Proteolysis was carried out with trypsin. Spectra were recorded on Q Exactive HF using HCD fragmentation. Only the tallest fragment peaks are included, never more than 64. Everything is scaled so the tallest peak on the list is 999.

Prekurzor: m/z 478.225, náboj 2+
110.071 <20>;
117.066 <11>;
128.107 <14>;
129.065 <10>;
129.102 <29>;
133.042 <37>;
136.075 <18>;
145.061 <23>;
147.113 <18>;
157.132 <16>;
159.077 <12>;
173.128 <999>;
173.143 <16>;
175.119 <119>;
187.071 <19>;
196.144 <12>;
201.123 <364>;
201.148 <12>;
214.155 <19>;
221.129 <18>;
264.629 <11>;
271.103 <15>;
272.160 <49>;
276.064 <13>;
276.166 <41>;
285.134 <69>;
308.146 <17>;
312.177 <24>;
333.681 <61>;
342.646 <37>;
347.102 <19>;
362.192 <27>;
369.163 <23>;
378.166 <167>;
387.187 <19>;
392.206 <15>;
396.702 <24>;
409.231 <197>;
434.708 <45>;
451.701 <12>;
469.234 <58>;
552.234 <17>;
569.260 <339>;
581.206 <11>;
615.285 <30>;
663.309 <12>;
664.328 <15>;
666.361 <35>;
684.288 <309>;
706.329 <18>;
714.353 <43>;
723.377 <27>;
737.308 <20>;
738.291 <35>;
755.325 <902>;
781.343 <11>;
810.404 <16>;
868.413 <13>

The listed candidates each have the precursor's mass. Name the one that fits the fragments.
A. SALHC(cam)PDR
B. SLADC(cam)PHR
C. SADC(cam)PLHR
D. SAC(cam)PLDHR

Candidate B. b and y ion matches: 10 for A, 14 for B, 6 for C and 6 for D.

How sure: almost certain, 99%
Peak identities:
  175.12 y1
  312.18 y2
  409.23 y3
  569.26 y4
  285.13 y4 2+
  684.29 y5
  342.65 y5 2+
  755.33 y6
  378.17 y6 2+
  868.41 y7
  434.71 y7 2+
  201.12 b2
  272.16 b3
  387.19 b4
  392.21 y3-NH3
  552.23 y4-NH3
  737.31 y6-H2O
  738.29 y6-NH3
  369.16 y6-H2O 2+
  173.13 a2
  159.08 internal AD-CO
  187.07 internal AD
  276.06 internal DC(cam)
  347.10 internal ADC(cam)
  110.07 immonium H
  133.04 immonium C(cam)